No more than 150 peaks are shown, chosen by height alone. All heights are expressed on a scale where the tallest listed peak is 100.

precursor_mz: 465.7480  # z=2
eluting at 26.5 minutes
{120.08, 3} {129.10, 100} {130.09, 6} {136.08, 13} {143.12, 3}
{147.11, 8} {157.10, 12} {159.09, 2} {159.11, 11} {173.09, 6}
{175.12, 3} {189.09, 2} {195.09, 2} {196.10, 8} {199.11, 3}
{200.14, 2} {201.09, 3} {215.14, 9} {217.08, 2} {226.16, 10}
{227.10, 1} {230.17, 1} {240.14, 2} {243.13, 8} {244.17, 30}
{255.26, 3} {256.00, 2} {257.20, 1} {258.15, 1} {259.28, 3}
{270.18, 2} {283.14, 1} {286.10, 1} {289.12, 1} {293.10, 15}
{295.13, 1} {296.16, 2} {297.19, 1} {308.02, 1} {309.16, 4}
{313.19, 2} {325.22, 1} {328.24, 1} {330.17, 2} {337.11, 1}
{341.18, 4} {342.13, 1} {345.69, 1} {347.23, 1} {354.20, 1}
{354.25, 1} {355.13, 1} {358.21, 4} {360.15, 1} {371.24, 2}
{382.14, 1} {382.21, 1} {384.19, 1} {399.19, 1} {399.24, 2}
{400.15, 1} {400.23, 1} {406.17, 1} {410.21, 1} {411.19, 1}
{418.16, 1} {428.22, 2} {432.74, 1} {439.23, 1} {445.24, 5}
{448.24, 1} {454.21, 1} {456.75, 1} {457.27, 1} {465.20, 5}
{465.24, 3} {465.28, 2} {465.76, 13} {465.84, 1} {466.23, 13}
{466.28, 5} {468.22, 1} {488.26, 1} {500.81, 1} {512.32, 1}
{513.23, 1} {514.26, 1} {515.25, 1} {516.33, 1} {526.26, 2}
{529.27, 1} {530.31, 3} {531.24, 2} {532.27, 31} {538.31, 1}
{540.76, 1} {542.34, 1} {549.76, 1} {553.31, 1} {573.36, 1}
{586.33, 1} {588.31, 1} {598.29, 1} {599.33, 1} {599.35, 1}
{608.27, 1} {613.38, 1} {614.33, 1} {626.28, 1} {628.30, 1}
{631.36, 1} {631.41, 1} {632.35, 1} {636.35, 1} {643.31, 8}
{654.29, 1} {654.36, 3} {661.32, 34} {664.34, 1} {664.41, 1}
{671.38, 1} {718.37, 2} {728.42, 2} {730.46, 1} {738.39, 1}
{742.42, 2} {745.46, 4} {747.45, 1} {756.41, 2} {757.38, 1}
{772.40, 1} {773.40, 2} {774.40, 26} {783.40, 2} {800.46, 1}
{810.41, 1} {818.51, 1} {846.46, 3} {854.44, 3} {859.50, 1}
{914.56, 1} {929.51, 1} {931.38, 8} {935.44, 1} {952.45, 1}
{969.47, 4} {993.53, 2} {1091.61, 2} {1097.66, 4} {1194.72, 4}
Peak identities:
| m/z | ion |
|---|---|
| 129.10 | a2 |
| 130.09 | y1-17 |
| 147.11 | y1 |
| 157.10 | b2 |
| 189.09 | int. ES-28 |
| 215.14 | int. LE-28 |
| 217.08 | int. ES |
| 226.16 | y2-18 |
| 243.13 | int. LE |
| 244.17 | y2 |
| 270.18 | b3 |
| 289.12 | int. SSN |
| 330.17 | int. LES |
| 341.18 | y3-17 |
| 358.21 | y3 |
| 418.16 | int. ESSN |
| 428.22 | y4-17 |
| 445.24 | y4 |
| 456.75 | p-18^2 |
| 514.26 | y5-18 |
| 515.25 | y5-17 |
| 532.27 | y5 |
| 643.31 | y6-18 |
| 661.32 | y6 |
| 757.38 | y7-17 |
| 774.40 | y7 |
Leading candidate: GVLESSNPK
ID confidence: 0.99
Runners-up: -
Calculated monoisotopic mass: 929.4818 Da
Mass error: -0.4 ppm
Explained intensity: 55%
From protein: Kinase suppressor of Ras 1 (KSR1, Q8IVT5)
Observed mass: 929.481 Da
Residues the ladder does not order: G1-V2

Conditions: The sample analysed here came from Homo sapiens. Protease digestion: not performed. Instrument of acquisition: orbitrap.